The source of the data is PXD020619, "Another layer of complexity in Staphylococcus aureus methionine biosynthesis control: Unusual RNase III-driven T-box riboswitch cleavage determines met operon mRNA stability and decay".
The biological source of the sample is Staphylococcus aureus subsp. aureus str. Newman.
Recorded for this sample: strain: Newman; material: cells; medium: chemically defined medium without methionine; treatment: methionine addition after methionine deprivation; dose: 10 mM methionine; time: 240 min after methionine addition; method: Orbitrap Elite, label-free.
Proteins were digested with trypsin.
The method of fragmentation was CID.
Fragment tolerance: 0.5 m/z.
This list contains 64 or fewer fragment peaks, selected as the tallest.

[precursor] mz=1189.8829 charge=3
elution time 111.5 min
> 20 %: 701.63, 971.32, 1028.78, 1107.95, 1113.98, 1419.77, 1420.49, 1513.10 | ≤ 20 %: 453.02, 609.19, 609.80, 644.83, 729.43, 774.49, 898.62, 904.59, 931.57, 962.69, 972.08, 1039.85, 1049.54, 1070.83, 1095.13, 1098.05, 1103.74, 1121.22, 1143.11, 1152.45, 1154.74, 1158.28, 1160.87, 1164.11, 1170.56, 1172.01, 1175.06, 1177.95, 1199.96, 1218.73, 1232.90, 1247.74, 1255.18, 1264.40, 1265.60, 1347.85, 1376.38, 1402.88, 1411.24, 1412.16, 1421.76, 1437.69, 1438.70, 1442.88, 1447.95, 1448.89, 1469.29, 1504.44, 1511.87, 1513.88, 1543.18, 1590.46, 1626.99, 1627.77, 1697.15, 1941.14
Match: LDEK(cm)GEPTLELNDDGGYFDLAPTDLGENC(cam)RR
Conf.: 0.35
Next best: something unlisted 0.65
Fragment matches:
904.59,y7
453.02,y7²⁺
609.19,y10²⁺
644.83,y11²⁺
701.63,y12²⁺
971.32,y17²⁺
1028.78,y18²⁺
1143.11,y20²⁺
1264.40,y22²⁺
1419.77,y25²⁺
1513.10,y27²⁺
1070.83,y28³⁺
1113.98,y29³⁺
1170.56,b10
1697.15,b30²⁺
1255.18,y22-H2O²⁺
1107.95,y29-H2O³⁺
1152.45,b10-H2O or y30³⁺